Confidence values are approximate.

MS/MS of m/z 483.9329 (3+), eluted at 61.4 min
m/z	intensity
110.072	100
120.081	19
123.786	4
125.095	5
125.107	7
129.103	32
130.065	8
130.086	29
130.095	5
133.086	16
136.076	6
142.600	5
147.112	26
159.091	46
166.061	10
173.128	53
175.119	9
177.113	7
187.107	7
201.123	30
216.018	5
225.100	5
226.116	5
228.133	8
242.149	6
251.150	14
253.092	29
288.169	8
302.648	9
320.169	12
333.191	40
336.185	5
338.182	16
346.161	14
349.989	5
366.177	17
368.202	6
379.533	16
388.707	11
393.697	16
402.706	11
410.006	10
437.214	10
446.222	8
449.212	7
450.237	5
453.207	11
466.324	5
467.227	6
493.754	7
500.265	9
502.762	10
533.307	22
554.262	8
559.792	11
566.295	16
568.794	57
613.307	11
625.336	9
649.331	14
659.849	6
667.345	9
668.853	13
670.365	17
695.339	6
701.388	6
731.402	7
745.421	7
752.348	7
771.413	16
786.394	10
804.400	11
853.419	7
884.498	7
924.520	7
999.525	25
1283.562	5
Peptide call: LSIHDITHSLWK (0.99)
PTMs: none; Molecular formula: C67H104N18O18; Precursor mass error: -0.5 ppm; Cleavages seen: 11 of 11; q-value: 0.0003; Protein: Netrin receptor UNC5C (Unc5c, Q761X5); Position in protein: 743-754; Observed mass: 1448.777 Da
Matched peaks:
- 110.072: imm H
- 129.103: y1-18
- 130.086: y1-17
- 147.112: y1
- 159.091: imm W
- 173.128: a2
- 201.123: b2
- 225.100: int(HS)
- 251.150: int(IH)
- 253.092: int(HD)
- 320.169: int(SIH-18)
- 333.191: y2
- 338.182: int(SIH)
- 366.177: int(IHD)
- 379.533: y9^3
- 450.237: b8-18^2
- 453.207: int(SIHD)
- 467.227: int(HDIT)
- 493.754: b9-18^2
- 500.265: y8^2
- 502.762: b9^2
- 533.307: y4
- 559.792: y9-18^2
- 566.295: b5
- 568.794: y9^2
- 625.336: y10^2
- 659.849: y11-18^2
- 668.853: y11^2
- 670.365: y5
- 771.413: y6
- 884.498: y7
- 999.525: y8

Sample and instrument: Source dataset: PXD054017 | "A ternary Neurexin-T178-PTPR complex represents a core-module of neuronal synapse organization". The study's record names Mus musculus and Rattus norvegicus. The digest was prepared with trypsin.